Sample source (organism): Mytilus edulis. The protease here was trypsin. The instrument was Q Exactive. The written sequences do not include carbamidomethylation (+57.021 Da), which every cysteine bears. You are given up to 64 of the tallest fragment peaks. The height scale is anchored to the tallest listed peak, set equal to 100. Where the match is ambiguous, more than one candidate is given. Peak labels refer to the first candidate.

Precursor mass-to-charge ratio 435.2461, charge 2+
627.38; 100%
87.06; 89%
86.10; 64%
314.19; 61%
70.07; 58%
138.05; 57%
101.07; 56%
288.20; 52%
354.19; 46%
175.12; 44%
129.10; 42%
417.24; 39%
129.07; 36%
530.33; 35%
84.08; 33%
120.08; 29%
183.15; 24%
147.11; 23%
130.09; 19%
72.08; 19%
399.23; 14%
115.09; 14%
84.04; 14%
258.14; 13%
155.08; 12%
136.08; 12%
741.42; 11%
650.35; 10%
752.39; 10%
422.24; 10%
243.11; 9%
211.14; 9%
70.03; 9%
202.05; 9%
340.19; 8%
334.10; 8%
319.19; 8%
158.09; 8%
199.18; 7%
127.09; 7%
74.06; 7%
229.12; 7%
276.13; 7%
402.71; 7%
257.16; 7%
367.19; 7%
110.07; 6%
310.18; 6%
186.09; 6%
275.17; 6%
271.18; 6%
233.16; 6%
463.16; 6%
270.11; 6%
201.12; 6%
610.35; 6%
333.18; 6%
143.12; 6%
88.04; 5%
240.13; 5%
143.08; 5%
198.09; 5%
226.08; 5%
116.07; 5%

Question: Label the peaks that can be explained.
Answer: y1 +R = 175.12, y2 +I = 288.20, y3 +E = 417.24, y4 +I = 530.33, y5 +P = 627.38, y5^2 = 314.19, y6 +N = 741.42, b2 +GA = 129.07, b3 +N = 243.11, y1-NH3 = 158.09, y2-NH3 = 271.18, y3-H2O = 399.23, y5-NH3 = 610.35, b3-NH3 = 226.08, a2 = 101.07, internal PI-CO = 183.15, internal AN = 186.09, internal PI = 211.14, internal PIE = 340.19, imm(P) = 70.07, imm(E-H2O) = 84.04, imm(L/I) = 86.10, imm(N) = 87.06

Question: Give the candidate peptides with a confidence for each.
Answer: GANPIEIR - 99%

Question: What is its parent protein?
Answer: Heat shock protein 60 (MEDL_10529, A0A8S3QF81), residues 157 to 164.